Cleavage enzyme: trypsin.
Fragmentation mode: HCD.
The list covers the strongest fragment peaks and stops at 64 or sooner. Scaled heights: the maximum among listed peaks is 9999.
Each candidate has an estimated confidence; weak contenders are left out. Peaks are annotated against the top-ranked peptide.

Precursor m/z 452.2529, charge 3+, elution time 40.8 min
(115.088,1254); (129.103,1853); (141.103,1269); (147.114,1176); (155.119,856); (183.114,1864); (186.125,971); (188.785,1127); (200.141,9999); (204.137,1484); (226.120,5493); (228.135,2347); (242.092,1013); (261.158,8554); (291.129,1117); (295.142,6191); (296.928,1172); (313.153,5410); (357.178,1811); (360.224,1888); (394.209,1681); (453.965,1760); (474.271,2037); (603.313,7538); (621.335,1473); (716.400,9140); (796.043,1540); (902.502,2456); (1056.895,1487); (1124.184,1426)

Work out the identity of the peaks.
200.141 (a2), 716.400 (y7), 261.158 (y3), 603.313 (y6), 295.142 (internal-PQS-18), 226.120 (internal-PQ), 313.153 (internal-PQS), 902.502 (y9), 228.135 (b2), 474.271 (y5), 360.224 (y4), 129.103 (y1-18), 357.178 (internal-IEN), 204.137 (y2), 621.335 (b6-18), 147.114 (y1), 186.125 (y2-18)

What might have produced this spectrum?
1) NLPQSVIENVGGK | 99%

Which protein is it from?
Poly(A) polymerase alpha (PAPOLA, P51003), residues 84 to 96.

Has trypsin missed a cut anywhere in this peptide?
It has none.

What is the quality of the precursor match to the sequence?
+8.6 ppm, based on a calculated m/z of 452.2490.